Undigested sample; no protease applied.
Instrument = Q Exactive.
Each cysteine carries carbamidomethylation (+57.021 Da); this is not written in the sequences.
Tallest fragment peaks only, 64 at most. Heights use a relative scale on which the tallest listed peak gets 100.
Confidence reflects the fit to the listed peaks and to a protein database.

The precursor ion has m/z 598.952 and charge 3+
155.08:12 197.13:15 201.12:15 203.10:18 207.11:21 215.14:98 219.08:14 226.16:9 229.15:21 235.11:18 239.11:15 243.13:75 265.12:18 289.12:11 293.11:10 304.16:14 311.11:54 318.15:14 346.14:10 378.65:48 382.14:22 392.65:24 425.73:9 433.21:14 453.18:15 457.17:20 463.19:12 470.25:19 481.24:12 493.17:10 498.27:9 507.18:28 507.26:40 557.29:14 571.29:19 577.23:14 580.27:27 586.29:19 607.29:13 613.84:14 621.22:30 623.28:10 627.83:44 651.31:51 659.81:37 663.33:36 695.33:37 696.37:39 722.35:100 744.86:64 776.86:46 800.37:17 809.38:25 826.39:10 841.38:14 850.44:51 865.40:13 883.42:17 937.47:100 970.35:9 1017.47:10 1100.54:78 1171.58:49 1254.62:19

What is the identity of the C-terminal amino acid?
E, glutamate.

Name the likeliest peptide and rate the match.
IEYAM[Oxidation]AYSKAAFERE (firm)

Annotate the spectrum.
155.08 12 n/a
197.13 15 n/a
201.12 15 n/a
203.10 18 n/a
207.11 21 internal YA-CO
215.14 98 a2
219.08 14 internal AM[Oxidation]
226.16 9 n/a
229.15 21 n/a
235.11 18 internal YA
239.11 15 n/a
243.13 75 b2
265.12 18 internal EY-CO
289.12 11 n/a
293.11 10 internal EY
304.16 14 y2
311.11 54 n/a
318.15 14 n/a
346.14 10 n/a
378.65 48 n/a
382.14 22 internal YAM[Oxidation]
392.65 24 n/a
425.73 9 y7++
433.21 14 y3
453.18 15 internal YAM[Oxidation]A
457.17 20 n/a
463.19 12 n/a
470.25 19 n/a
481.24 12 n/a
493.17 10 n/a
498.27 9 n/a
507.18 28 n/a
507.26 40 n/a
557.29 14 n/a
571.29 19 n/a
577.23 14 n/a
580.27 27 y4
586.29 19 y10++
607.29 13 n/a
613.84 14 n/a
621.22 30 n/a
623.28 10 n/a
627.83 44 n/a
651.31 51 y5
659.81 37 y11++
663.33 36 y12-CH4SO++
695.33 37 y12++
696.37 39 n/a
722.35 100 y6
744.86 64 y13-CH4SO++
776.86 46 y13++
800.37 17 n/a
809.38 25 y14-CH4SO++
826.39 10 n/a
841.38 14 y14++
850.44 51 y7
865.40 13 n/a
883.42 17 n/a
937.47 100 y8
970.35 9 n/a
1017.47 10 n/a
1100.54 78 y9
1171.58 49 y10
1254.62 19 n/a